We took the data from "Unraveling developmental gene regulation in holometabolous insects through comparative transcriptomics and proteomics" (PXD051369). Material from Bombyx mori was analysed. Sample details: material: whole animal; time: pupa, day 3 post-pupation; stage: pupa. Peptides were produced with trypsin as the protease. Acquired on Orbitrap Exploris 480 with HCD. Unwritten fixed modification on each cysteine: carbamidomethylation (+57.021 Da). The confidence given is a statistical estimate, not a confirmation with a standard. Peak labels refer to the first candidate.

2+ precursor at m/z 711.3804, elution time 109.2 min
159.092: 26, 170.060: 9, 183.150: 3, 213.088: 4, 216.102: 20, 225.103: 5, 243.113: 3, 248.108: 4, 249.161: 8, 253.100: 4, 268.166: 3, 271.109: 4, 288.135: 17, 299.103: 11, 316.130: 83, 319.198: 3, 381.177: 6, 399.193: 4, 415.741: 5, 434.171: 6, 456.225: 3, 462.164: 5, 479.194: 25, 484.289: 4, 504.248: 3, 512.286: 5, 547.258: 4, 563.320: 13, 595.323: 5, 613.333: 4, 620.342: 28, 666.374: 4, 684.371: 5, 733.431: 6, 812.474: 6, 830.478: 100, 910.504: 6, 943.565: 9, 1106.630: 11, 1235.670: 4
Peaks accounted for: 159.092 (imm(W)), 268.166 (PLG internal), 288.135 (a2), 316.130 (b2), 319.198 (y3), 415.741 (y8²⁺), 479.194 (b3), 512.286 (PLGPF internal), 563.320 (y5), 613.333 (PLGPFT internal), 620.342 (y6), 733.431 (y7), 812.474 (y8-H2O), 830.478 (y8), 943.565 (y9), 1106.630 (y10), 1235.670 (y11)
Peptide matches: {"WEYIPLGPFTAK": 0.99}
Calculated monoisotopic mass: 1420.7391 Da; Matched intensity: 73%; Backbone bonds with an ion: 8 of 11; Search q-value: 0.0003; Organism: Bombyx mori; Neutral mass: 1420.746 Da; Order taken from the database: P8-F9, T10-K12